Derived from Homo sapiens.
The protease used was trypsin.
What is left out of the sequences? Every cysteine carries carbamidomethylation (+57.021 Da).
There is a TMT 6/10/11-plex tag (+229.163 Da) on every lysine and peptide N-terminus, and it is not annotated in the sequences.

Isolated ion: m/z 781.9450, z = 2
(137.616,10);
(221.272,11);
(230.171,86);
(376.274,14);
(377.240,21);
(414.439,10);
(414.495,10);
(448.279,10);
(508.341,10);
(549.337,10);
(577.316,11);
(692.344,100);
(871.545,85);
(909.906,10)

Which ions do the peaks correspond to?
230.171 = whole tag; 376.274 = y(1); 377.240 = b(1); 448.279 = b(2); 577.316 = b(3); 692.344 = b(4); 871.545 = y(6)

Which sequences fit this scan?
FAEDPPTSLK - 99%

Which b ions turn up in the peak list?
b1, b2, b3 and b4.

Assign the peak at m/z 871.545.
At m/z 871.545 the ion is y(6), which denotes the last 6 residues (PPTSLK), charge 1+.